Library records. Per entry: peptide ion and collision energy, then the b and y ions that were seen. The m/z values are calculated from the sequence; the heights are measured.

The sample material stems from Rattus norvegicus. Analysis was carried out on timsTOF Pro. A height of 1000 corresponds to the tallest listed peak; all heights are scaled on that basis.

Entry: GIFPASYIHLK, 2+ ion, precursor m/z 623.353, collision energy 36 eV
> 760.435 = 1000 y6
> 831.472 = 823 y7
> 318.181 = 770 b3
> 928.525 = 434 y8
> 510.340 = 398 y4
> 673.403 = 381 y5

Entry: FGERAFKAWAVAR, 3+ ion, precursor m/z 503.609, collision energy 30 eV
> 602.341 = 1000 y5
> 416.262 = 963 y4
> 673.378 = 742 y6
> 681.375 = 742 y12++
> 708.346 = 455 b6
> 345.224 = 357 y3
> 907.478 = 280 b8
> 418.724 = 274 b7++
> 582.801 = 259 b10++
> 632.335 = 249 b11++
> 836.441 = 240 b7
> 454.243 = 212 b8++
> 652.865 = 200 y11++
> 561.278 = 185 b5
> 1019.578 = 182 y9
> 490.241 = 175 b4
> 401.240 = 154 y7++
> 801.473 = 129 y7

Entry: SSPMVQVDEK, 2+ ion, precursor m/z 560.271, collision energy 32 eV
> 490.251 = 1000 y4
> 276.155 = 857 y2
> 848.418 = 775 y7
> 391.182 = 755 y3
> 717.378 = 755 y6
> 945.471 = 592 y8
> 729.360 = 500 b7
> 630.292 = 296 b6
> 618.309 = 92 y5

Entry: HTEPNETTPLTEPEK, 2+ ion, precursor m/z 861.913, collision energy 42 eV
> 1585.759 = 1000 y14
> 1007.443 = 737 b9
> 276.155 = 712 y2
> 603.298 = 712 y5
> 1144.573 = 562 y10
> 373.208 = 550 y3
> 914.483 = 488 y8
> 502.251 = 450 y4
> 809.342 = 363 b7
> 1015.531 = 250 y9
> 1355.669 = 137 y12
> 813.435 = 112 y7
> 1221.575 = 112 b11